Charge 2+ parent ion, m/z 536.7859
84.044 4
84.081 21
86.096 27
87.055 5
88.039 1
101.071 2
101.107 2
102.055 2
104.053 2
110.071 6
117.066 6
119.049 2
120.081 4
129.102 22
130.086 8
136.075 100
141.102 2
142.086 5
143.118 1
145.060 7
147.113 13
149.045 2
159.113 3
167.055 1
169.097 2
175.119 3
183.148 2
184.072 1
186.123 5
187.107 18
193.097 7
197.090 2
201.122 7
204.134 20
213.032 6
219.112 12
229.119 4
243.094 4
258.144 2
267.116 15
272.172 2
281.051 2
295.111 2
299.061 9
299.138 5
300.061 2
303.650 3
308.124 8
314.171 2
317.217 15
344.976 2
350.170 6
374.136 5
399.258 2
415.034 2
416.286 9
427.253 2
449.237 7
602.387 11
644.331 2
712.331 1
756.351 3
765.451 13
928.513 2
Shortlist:
1. SGYYK(+58.01)VLGK - 75%
Identified fragments:
147.113  y(1) +K
204.134  y(2) +G
317.217  y(3) +L
416.286  y(4) +V
602.387  y(5) +K(+58.01)
765.451  y(6) +Y
928.513  y(7) +Y
145.060  b(2) +SG
308.124  b(3) +Y
756.351  b(6) +YK(+58.01)V
129.102  y(1)-18
130.086  y(1)-17
186.123  y(2)-18
187.107  y(2)-17
399.258  y(4)-17
117.066  a(2)
350.170  int(YK(+58.01))
449.237  int(YK(+58.01)V)
84.081  immonium K-17
86.096  immonium L/I
101.107  immonium K
136.075  immonium Y

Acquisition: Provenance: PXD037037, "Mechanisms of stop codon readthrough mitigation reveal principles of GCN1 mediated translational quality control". The study covers Caenorhabditis elegans and Homo sapiens. The protease here was trypsin. Run on Q Exactive HF, fragmented with HCD.